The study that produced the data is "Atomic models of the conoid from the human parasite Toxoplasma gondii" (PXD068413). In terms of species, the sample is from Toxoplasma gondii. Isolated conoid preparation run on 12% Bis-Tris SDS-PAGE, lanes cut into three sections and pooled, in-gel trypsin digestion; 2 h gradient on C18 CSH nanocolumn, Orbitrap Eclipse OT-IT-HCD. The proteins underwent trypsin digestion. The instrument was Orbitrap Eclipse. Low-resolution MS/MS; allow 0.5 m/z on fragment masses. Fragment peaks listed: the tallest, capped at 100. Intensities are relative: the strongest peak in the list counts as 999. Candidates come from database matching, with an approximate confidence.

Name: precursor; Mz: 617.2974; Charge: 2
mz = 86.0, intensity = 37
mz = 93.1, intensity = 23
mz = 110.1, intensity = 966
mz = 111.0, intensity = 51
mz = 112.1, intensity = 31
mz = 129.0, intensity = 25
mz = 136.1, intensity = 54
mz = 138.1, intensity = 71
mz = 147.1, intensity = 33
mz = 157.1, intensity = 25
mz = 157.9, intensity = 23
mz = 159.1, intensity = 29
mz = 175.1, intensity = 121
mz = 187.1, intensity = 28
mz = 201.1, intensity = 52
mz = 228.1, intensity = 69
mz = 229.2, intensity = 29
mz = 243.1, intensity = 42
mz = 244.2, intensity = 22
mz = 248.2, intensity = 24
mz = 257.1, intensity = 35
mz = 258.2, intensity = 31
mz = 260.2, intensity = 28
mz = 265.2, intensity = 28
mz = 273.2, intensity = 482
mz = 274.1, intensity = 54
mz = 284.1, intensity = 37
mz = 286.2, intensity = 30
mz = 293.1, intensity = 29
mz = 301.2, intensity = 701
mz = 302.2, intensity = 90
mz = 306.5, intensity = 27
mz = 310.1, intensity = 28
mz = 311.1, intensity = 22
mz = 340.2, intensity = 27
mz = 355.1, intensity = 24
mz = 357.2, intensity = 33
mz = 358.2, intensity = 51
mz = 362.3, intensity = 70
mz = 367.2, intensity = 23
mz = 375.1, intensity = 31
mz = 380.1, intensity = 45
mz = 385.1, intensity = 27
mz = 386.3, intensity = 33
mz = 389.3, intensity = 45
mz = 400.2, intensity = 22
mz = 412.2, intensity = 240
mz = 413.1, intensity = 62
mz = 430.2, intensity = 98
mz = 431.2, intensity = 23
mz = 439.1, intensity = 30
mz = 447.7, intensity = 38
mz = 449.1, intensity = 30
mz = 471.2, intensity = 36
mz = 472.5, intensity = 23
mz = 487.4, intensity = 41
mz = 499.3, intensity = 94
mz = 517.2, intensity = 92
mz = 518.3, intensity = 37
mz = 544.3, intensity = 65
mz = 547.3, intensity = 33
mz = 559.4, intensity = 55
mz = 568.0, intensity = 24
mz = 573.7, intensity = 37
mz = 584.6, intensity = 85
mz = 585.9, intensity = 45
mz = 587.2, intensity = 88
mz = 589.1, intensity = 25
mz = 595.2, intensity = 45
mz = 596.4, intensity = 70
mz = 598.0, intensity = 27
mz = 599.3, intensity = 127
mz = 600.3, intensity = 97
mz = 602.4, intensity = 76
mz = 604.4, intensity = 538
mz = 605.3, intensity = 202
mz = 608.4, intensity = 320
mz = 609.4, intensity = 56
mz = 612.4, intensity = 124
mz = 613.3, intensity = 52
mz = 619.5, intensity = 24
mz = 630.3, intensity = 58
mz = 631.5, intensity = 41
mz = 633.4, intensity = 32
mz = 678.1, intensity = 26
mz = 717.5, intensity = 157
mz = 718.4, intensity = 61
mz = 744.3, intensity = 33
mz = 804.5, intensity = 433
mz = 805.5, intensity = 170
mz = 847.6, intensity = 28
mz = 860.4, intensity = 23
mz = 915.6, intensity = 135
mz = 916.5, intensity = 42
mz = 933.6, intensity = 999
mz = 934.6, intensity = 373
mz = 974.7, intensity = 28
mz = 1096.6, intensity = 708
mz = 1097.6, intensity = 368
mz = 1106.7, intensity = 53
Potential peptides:
  HYESLPSTSGR - firm, 99%
Modified residues: none | Monoisotopic mass: 1232.5786 Da | Share of listed intensity explained: 64% | Backbone bonds with an ion: 6 of 10 | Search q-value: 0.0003 | Measured neutral mass: 1232.580 Da | Stretches of unproven order: P6-G10
Explained peaks: immonium Y at 136.1, y1 at 175.1, a2 at 273.2, b2 at 301.2, b3-18 at 412.2, b3-18 iso1 at 413.1, b3 at 430.2, b3 iso1 at 431.2, b4-18 at 499.3, b4 at 517.2, b4 iso1 at 518.3, a5 at 602.4, y6 at 604.4, y6 iso1 at 605.3, p-18^2 at 608.4, b5-18 at 612.4, b5-18 iso1 at 613.3, b5 at 630.3, y7 at 717.5, y7 iso1 at 718.4, y8 at 804.5, y8 iso1 at 805.5, b8 or y9-18 at 915.6, y9 at 933.6, y9 iso1 at 934.6, y10 at 1096.6, y10 iso1 at 1097.6